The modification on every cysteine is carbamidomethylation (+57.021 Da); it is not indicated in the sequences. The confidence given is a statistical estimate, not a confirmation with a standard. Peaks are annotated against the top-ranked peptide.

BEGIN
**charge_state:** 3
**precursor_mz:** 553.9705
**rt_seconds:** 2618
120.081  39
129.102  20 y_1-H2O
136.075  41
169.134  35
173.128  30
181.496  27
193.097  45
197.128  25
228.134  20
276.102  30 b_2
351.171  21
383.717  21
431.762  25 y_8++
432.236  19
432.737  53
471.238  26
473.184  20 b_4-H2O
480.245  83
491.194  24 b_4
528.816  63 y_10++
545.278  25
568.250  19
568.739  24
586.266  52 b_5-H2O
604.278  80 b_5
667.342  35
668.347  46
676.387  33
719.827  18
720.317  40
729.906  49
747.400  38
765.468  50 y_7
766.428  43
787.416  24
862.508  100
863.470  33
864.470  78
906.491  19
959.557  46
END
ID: M(ox)QQSLPPPPSHAILK (90%)
Modified residues: oxidation on M1; Theoretical neutral mass: 1658.8814 Da; From protein: MIF4G domain-containing protein (TGME49_269180, S8GIM9); Observed mass: 1658.890 Da

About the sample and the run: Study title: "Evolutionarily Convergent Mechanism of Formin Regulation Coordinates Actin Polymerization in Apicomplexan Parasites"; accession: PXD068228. Source species: Toxoplasma gondii ME49. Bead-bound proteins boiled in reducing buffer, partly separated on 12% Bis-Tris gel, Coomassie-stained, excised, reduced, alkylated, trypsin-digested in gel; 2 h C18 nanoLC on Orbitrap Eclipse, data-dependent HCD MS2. For digestion, trypsin was used. The experiment used Orbitrap Eclipse as its mass spectrometer.